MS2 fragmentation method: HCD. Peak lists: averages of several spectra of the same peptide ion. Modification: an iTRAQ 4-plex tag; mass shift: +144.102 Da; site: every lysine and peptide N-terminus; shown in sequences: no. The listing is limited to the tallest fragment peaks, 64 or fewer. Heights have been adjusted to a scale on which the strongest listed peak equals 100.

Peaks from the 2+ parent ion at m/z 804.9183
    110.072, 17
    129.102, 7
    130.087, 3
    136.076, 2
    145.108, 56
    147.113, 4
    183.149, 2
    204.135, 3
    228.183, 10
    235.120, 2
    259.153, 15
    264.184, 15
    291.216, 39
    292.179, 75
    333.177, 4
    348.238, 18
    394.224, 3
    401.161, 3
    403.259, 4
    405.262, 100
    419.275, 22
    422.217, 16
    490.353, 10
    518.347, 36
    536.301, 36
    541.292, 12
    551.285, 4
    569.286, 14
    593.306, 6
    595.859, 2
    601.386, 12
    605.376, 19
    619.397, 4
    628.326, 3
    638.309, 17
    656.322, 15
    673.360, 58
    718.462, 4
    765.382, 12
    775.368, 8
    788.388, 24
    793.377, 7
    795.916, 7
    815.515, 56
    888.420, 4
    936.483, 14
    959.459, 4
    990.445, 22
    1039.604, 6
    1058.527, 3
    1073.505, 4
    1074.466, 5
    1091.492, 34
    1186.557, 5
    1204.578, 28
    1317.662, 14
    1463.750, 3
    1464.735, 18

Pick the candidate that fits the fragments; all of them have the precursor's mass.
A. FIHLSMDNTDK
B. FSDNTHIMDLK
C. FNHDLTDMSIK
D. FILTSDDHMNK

Candidate D, FILTSDDHMNK. b and y ion matches: 5 for A, 4 for B, 3 for C and 13 for D.

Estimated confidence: 99%
Annotated peaks: 110.072 Imm-H | 145.108 cleaved tag | 264.184 a1 | 291.216 y1 | 292.179 b1 | 405.262 b2 | 490.353 a3 | 518.347 b3 | 536.301 y3 | 601.386 b4-H2O | 619.397 b4 | 673.360 y4 | 788.388 y5 | 795.916 parent-H2O++ | 936.483 b7 | 990.445 y7 | 1074.466 y8-NH3 | 1091.492 y8 | 1204.578 b9 | 1317.662 y10